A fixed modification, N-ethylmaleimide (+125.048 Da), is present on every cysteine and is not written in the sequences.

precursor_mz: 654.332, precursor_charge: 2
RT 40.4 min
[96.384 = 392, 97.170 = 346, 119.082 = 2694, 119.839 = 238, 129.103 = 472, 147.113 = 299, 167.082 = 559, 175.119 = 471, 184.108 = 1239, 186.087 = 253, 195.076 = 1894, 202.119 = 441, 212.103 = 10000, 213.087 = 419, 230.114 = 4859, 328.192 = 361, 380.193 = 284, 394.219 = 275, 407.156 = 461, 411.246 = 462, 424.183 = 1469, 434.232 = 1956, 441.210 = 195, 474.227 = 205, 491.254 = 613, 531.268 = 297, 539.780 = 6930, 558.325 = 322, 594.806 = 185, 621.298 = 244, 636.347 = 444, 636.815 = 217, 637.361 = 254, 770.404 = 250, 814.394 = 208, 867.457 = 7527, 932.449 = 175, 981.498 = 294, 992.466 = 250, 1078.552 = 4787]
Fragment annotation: y1 147.113; y6 558.325; y7^2+ 328.192; y8 770.404; y9 867.457; y9^2+ 434.232; y10 981.498; y10^2+ 491.254; y11 1078.552; y11^2+ 539.780; b2 230.114; b4 441.210; y1-H2O 129.103; y7-H2O 637.361; y11-NH3^2+ 531.268; y12-H2O^2+ 594.806; b2-H2O 212.103; b2-NH3 213.087; b4-NH3 424.183; a2 202.119
Best match: TQPNPDPPATAAK
Confidence: 99%
Other possibilities: none
Backbone bonds with an ion: 7 of 12; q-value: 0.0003; Protein match: E3 SUMO-protein ligase RanBP2 (Nup358, A0A0B4K7J2); Position in protein: 1491-1503; Precursor neutral mass: 1306.649 Da; Order not shown by the fragments: T1-Q2, P8-A12

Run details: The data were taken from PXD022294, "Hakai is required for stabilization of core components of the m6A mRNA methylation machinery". The sample was obtained from Drosophila melanogaster. Sample conditions: strain: S2R+; material: cells; genotype: control knockdown (lacZ dsRNA). Enzyme used for proteolysis: trypsin. Precursors were fragmented using HCD; instrument: Q Exactive Plus.